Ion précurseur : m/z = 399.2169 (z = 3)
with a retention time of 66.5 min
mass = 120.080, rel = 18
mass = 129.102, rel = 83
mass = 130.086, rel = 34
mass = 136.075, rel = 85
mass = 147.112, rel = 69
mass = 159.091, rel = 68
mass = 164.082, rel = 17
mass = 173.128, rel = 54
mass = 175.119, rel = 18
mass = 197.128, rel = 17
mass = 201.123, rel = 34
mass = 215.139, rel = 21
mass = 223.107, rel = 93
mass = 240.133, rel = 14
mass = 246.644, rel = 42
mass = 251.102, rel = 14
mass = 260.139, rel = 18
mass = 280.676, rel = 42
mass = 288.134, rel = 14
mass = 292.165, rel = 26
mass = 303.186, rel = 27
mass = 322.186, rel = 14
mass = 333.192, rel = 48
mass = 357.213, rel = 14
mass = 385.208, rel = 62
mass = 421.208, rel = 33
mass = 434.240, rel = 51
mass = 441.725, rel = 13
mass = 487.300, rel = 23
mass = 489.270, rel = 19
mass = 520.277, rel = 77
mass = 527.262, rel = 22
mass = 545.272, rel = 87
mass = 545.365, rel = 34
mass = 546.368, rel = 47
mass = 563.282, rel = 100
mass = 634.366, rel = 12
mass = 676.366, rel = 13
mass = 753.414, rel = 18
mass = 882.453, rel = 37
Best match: YKEVIETWK - 99%
Molecular formula: C57H86N12O16
Mass error: +0.3 ppm
Bond coverage: 7 of 8
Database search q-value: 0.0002
Order not shown by the fragments: Y1-K2
Peak annotations:
ion	m/z
y1	147.112
y2	333.192
y3	434.240
y4	563.282
y5	676.366
b2	292.165
b3	421.208
b4	520.277
y1-H2O	129.102
y1-NH3	130.086
y4-H2O	545.272
internal-TW-CO	260.139
internal-TW	288.134
internal-KEV	357.213
immonium Y	136.075
immonium W	159.091

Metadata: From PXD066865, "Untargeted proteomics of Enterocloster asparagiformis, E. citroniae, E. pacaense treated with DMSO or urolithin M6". Recorded for this sample: material: cell lysate; treatment: vehicle (DMSO); time: 4 h. The proteins had been digested by trypsin. Recorded on Orbitrap Fusion.